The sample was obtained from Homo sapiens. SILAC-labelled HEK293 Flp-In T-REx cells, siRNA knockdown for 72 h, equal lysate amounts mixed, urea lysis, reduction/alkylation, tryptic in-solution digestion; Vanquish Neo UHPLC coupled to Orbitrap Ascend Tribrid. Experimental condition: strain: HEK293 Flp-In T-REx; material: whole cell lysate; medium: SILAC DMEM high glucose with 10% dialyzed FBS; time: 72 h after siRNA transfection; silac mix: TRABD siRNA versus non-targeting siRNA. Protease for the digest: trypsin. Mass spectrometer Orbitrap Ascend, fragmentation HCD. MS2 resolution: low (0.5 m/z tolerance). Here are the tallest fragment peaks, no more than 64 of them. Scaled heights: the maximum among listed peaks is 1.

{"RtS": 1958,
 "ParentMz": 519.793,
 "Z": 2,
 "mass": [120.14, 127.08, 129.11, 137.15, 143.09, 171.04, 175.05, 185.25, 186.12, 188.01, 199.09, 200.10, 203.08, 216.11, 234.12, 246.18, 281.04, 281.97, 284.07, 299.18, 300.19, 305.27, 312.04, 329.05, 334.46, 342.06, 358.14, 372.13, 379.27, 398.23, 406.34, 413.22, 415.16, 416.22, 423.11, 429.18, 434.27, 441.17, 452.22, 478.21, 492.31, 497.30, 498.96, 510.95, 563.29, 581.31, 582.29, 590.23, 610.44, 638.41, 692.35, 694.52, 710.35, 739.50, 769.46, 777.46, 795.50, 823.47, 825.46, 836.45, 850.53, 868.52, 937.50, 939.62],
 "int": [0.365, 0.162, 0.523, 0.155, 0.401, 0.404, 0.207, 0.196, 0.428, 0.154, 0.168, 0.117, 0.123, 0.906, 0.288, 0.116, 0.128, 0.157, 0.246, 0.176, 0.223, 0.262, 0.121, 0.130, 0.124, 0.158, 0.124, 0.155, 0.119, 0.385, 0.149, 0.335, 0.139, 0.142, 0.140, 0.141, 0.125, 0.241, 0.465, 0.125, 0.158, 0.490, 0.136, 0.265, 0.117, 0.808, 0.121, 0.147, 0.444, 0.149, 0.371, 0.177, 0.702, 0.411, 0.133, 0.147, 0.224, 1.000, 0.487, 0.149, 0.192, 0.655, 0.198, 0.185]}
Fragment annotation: y1+ (185.25), y4+ (398.23), y5+ (497.30), y6+ (610.44), y7+ (739.50), y8+ (868.52), y9+ (939.62), b2+ (171.04), b3+ (300.19), b4+ (429.18), y8-H2O+ (850.53), b9-H2O+ (836.45), a2+ (143.09), prec-H2O++ (510.95)
Best candidate: VAEELVAAAR(+10.01) (secure)
Mods: a heavy SILAC label on R10
Theoretical neutral mass: 1037.5745 Da
Share of listed intensity explained: 27%
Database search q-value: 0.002
Precursor neutral mass: 1037.571 Da